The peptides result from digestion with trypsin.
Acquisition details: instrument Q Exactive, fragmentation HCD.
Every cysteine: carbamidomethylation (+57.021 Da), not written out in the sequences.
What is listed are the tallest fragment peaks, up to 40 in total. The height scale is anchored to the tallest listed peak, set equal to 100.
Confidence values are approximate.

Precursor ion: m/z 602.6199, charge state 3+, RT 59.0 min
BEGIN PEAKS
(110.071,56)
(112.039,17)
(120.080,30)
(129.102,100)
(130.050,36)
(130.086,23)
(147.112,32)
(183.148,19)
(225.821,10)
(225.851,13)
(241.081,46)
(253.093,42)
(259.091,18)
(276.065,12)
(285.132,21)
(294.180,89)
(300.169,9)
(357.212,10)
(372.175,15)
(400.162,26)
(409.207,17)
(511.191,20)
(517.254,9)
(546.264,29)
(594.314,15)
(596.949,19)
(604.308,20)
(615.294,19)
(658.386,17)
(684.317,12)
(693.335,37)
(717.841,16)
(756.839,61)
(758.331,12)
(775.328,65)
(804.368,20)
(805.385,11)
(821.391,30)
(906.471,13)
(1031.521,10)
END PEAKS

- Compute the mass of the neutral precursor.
  Taking the proton mass 1.00728 off the m/z and then multiplying by 3 gives 1804.838 Da.

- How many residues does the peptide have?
  The peptide is 14 residues long.

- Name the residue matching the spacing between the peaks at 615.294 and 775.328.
  Delta = 160.034; match: cysteine (C) with carbamidomethylation (residue mass 160.031).

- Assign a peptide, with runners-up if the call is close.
  1. (ac)-SELKDCPLQFHDFK: very high

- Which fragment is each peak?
  110.07 imm H; 120.08 imm F; 129.10 y1-H2O; 130.05 b1; 130.09 y1-NH3; 147.11 y1; 241.08 b2-H2O; 253.09 int(HD); 259.09 b2; 276.07 int(DC); 285.13 int(FH); 294.18 y2; 357.21 int(LKD); 372.18 b3; 400.16 int(FHD); 409.21 y3; 546.26 y4; 596.95 precursor-NH3+++; 615.29 b5; 693.34 y5; 717.84 y11++; 756.84 b12++; 775.33 b6; 804.37 y6-NH3; 821.39 y6; 1031.52 y8

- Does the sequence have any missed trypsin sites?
  Missed cleavage count: 1; located after K4.

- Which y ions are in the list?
  y1, y2, y3, y4, y5, y6, y8 and y11.

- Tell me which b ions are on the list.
  b1, b2, b3, b5, b6 and b12.

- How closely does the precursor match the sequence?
  Error -4.2 ppm vs. calculated m/z 602.6224.